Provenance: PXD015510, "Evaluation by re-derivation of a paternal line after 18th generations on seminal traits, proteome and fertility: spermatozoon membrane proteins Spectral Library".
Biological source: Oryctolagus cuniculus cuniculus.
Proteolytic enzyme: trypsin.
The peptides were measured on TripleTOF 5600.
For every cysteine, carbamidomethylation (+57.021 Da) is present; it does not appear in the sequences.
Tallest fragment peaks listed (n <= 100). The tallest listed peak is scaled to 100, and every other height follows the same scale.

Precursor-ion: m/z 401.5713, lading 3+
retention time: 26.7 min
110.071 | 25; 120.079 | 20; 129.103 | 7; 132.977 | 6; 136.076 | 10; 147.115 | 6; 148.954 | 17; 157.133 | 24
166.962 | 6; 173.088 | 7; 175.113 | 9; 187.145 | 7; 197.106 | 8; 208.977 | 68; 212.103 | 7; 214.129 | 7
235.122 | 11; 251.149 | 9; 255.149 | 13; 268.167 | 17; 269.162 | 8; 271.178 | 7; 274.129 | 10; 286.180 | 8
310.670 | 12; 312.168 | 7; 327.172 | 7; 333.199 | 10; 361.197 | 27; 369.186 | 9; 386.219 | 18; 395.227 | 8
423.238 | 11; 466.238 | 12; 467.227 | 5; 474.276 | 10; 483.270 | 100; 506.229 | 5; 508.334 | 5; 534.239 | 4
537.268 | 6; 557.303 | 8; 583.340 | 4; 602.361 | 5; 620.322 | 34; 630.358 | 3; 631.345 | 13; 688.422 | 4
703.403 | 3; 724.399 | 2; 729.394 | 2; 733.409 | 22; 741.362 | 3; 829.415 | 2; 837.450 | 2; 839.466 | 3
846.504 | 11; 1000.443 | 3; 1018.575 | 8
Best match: ALATLLHPGGPR (prob. 99%)
Modified residues: none
Formula: C54H91N17O14
Theoretical neutral mass: 1201.6931 Da
Cleavages seen: 7 of 11
Protein: CRACD like (CRACDL, A0A5F9DUL1)
Taxon: Oryctolagus cuniculus
Observed mass: 1201.692 Da
Residues whose order the peaks leave open: A1-L2, G9-R12
Annotated peaks: imm. H (110.07), a2 (157.13), PGG internal (212.10), HP internal (235.12), LH internal (251.15), y2-NH3 (255.15), LAT-H2O internal (268.17), LAT internal (286.18), y6²⁺ (310.67), y3-NH3 (312.17), y4-NH3 (369.19), y4 (386.22), y5-NH3 (466.24), y9²⁺ (474.28), y5 (483.27), y6 (620.32), y7 (733.41), y8 (846.50), y10 (1018.58)